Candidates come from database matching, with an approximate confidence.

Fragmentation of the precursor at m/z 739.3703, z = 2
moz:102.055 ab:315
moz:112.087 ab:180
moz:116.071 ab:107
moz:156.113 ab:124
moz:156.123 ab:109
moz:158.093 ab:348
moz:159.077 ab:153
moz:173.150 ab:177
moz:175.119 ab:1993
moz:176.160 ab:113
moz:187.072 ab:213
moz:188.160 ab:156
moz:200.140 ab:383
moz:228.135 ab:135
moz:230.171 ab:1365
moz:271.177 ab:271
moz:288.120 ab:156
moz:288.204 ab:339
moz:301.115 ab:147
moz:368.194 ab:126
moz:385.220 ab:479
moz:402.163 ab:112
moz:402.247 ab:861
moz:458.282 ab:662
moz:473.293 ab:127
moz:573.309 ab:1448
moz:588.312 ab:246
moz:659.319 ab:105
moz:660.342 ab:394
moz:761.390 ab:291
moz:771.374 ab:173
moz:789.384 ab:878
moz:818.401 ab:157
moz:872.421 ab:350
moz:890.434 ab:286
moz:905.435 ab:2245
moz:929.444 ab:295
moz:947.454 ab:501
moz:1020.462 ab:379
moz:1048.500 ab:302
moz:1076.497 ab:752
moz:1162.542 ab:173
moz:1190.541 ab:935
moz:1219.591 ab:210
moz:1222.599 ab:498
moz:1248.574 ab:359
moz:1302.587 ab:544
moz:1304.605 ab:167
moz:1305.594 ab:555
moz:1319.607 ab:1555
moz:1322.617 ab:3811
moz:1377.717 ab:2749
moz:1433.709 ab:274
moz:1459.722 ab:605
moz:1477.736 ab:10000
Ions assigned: 1477.74 is precursor+; 905.44 is y8+; 175.12 is y1+; 573.31 is b2+; 230.17 is tag ion; 1190.54 is b8+; 789.38 is b4+; 402.25 is y3+; 1076.50 is b7+; 458.28 is b1+; 947.45 is b6+; 385.22 is y3-NH3+; 660.34 is b3+; 1020.46 is y9+; 872.42 is b5-H2O+; 158.09 is y1-NH3+; 288.20 is y2+; 102.06 is Imm-E; 1048.50 is a7+; 929.44 is b6-H2O+; 761.39 is a4+; 890.43 is b5+; 271.18 is y2-NH3+; 588.31 is y5+; 112.09 is Imm-R-NH3; 771.37 is b4-H2O+; 1162.54 is a8+; 818.40 is y7+; 288.12 is internal ETG; 301.12 is internal GEN; 402.16 is internal TGEN
Interpretation: (tmt)-K(succ)DSETGENIR
ID confidence: fairly high, 90%
Also possible: none
Chemical formula: C57[13C]4H101N16[15N]O25; Theoretical neutral mass: 1476.7259 Da; Bonds covered: 9 of 9; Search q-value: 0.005; Species: Homo sapiens

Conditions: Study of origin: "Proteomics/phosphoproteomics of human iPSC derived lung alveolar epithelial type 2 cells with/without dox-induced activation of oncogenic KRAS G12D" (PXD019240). Taxonomy: Homo sapiens. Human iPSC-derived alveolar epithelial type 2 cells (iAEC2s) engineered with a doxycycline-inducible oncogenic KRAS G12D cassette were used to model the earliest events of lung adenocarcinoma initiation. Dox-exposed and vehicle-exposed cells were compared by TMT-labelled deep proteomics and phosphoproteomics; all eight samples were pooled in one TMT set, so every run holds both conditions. Sample details: strain: iPSC line with NKX2-1 GFP and SFTPC tdTomato reporters; material: iPSC-derived alveolar epithelial type 2 cells; genotype: doxycycline-inducible KRAS G12D in AAVS1; extract: whole proteome; tmt mix: doxycycline vs vehicle. Digestion protease: trypsin. Mass spectrometer: Q Exactive HF-X. The software merged each recognised isotope cluster into one peak at charge 1.